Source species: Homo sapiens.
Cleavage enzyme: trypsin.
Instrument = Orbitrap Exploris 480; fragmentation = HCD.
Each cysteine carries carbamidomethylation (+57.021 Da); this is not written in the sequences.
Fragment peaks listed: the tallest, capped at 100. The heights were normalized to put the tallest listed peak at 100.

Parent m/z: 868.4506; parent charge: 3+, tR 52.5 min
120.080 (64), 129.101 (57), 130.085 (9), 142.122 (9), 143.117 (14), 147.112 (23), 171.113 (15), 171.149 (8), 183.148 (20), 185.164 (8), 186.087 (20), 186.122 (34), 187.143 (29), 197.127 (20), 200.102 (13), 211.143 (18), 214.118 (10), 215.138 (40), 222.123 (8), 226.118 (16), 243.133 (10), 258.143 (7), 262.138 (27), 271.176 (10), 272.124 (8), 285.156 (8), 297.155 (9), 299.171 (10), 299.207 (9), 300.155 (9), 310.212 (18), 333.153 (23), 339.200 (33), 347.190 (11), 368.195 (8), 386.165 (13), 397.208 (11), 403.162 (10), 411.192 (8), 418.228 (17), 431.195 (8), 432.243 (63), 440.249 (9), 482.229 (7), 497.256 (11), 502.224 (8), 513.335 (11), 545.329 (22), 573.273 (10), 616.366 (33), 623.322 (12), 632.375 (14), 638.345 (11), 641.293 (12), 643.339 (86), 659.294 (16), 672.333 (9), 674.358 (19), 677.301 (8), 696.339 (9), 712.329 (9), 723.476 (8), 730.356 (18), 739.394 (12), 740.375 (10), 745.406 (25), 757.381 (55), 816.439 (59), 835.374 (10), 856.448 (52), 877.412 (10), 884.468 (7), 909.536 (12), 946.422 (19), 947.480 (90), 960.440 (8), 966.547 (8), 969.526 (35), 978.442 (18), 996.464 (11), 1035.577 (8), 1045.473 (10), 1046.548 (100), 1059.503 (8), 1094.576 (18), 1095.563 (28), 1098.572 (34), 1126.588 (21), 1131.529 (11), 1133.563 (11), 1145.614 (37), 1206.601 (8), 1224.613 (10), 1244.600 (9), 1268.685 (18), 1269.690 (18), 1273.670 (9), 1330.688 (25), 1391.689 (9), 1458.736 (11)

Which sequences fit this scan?
- LTLGKPLGEGCFGQVVMAEAIGIDK: almost certain

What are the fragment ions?
imm F 120.080, y1-H2O 129.101, y1-NH3 130.085, y1 147.112, a2 187.143, b2-H2O 197.127, b2 215.138, y2 262.138, int(AEA) 272.124, int(GQV) 285.156, int(LGK) 299.207, int(LGE) 300.155, b3-H2O 310.212, int(FGQ) 333.153, int(PLGE) 397.208, int(MAEA) 403.162, int(VMAE) 431.195, y4 432.243, b5 513.335, y5 545.329, y6 616.366, b7 723.476, y14++ 739.394, y7 745.406, y8 816.439, b9 909.536, y9 947.480, b10 966.547, y10 1046.548, b11 1126.588, y11 1145.614, b12 1273.670, b13 1330.688, b14 1458.736

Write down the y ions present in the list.
y1, y2, y4, y5, y6, y7, y8, y9, y10, y11 and y14.